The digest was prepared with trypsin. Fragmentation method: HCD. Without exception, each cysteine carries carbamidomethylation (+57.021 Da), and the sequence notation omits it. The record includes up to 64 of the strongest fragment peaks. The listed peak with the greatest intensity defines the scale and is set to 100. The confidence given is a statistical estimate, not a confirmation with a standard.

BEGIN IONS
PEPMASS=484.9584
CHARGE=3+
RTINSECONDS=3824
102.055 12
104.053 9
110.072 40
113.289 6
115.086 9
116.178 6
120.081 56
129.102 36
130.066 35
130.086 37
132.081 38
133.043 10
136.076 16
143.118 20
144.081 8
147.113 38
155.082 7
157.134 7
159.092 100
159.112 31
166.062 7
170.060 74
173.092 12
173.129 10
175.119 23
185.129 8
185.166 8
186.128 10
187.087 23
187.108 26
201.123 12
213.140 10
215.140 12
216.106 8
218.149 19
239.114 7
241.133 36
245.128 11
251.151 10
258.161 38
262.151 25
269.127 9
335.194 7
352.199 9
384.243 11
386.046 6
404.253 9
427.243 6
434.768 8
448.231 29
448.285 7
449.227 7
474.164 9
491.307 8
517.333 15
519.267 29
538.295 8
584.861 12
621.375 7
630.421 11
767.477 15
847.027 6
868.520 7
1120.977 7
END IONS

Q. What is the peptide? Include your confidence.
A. WVSVLTHLISVAK
Chance of being right: 0.99
Not ruled out: -

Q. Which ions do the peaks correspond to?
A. H immonium 110.072, y1-H2O 129.102, y1-NH3 130.086, y1 147.113, W immonium 159.092, y3++ 159.112, y2-NH3 201.123, y2 218.149, a2 258.161, LTH internal 352.199, y7++ 384.243, y4 404.253, y8++ 434.768, y9++ 491.307, y5 517.333, y6 630.421, y7 767.477, y8 868.520

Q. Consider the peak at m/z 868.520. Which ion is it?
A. The ion observed at m/z 868.520 is y8. It represents the last 8 residues (THLISVAK), charge 1+.

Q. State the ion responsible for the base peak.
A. The ion W immonium accounts for m/z 159.092: the immonium ion of tryptophan.